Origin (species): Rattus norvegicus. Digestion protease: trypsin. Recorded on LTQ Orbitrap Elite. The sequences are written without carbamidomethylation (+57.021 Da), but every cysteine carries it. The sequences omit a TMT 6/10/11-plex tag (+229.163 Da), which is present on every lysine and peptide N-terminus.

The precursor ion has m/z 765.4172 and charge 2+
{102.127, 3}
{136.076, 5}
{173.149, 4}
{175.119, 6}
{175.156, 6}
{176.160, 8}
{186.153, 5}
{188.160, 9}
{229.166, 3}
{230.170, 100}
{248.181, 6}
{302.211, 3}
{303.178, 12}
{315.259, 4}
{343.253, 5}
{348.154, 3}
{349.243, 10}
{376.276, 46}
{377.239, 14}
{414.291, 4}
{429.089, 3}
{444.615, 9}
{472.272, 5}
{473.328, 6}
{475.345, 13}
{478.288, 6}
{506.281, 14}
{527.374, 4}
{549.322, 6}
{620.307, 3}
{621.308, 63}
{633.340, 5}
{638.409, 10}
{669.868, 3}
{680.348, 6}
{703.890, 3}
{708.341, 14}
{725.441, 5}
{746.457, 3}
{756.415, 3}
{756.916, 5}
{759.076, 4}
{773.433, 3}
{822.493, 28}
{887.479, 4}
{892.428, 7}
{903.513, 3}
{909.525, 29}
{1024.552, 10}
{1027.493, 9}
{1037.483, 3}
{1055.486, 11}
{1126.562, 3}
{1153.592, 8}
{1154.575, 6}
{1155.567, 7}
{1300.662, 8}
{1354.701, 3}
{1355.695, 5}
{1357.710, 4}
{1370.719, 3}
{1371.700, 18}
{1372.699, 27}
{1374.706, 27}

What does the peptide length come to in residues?
Peptide length = 9 residues.

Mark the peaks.
136.076 → Imm-Y
230.170 → whole tag
348.154 → internal PSY
349.243 → a1
376.276 → y1
377.239 → b1
475.345 → y2
478.288 → a2
506.281 → b2
621.308 → b3
638.409 → y3
680.348 → a4
708.341 → b4
725.441 → y4
756.415 → prec-H2O(2+)
756.916 → prec-H2O(2+) M+1
822.493 → y5
892.428 → b6
909.525 → y6
1024.552 → y7
1027.493 → a7
1037.483 → b7-H2O
1055.486 → b7
1153.592 → y8

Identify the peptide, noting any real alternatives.
FEDSPSYVK
Confidence: firm, 99%

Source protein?
SWI/SNF related, matrix associated, actin dependent regulator of chromatin, subfamily a, member 5 (Smarca5, A0A8I5ZQQ5), residues 167 to 175.